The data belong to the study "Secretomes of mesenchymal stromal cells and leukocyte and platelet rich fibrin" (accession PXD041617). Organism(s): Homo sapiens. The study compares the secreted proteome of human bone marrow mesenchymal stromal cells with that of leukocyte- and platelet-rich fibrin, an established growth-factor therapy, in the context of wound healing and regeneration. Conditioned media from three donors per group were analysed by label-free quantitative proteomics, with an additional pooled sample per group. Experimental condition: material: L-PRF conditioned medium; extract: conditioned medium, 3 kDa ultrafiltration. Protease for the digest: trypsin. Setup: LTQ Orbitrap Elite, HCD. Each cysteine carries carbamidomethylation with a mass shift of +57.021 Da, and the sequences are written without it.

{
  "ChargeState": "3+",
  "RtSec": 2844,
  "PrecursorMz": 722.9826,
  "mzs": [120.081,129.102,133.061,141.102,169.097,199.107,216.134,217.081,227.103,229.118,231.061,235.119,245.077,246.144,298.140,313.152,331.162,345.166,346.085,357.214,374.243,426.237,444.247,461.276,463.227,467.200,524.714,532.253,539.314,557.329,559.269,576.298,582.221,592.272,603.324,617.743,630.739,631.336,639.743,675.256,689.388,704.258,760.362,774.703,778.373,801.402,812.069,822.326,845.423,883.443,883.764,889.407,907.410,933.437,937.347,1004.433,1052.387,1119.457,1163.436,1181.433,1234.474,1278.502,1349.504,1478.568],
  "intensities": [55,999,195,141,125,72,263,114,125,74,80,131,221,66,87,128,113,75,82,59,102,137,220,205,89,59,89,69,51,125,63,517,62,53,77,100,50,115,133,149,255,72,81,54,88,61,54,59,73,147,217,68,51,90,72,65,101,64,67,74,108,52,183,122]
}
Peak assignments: 576.298 (y5) | 216.134 (internal-SK) | 689.388 (y6) | 245.077 (internal-ED) | 444.247 (y4-NH3) | 461.276 (y4) | 133.061 (y1) | 1349.504 (b12) | 675.256 (b12++) | 141.102 (a2) | 235.119 (internal-PH) | 313.152 (internal-DSK-H2O) | 169.097 (b2) | 227.103 (internal-PE) | 1478.568 (b13) | 217.081 (internal-ED-CO) | 331.162 (internal-DSK) | 1234.474 (b11) | 374.243 (y3) | 617.743 (b11++) | 933.437 (y8) | 463.227 (internal-EPHV) | 298.140 (b3) | 346.085 (internal-DDD) | 760.362 (b7) | 231.061 (internal-DD) | 229.118 (y2-NH3) | 199.107 (internal-PE-CO) | 532.253 (b5) | 889.407 (b8) | 246.144 (y2) | 1004.433 (b9) | 1119.457 (b10) | 559.269 (y5-NH3) | 801.402 (y7-NH3) | 357.214 (y3-NH3) | 592.272 (internal-PHVEE)
Assignment: APEPHVEEDDDDELDSKLN
Reliability: 0.99
Mods: none
Elemental formula: C89H135N23O40
Error: +1.1 ppm
Intensity explained: 60%
Backbone bonds with an ion: 15 of 18
Neutral mass: 2165.926 Da
Peptide ends: one end was not made by the enzyme
Stretches of unproven order: A1-P2, P4-H5, V6-E7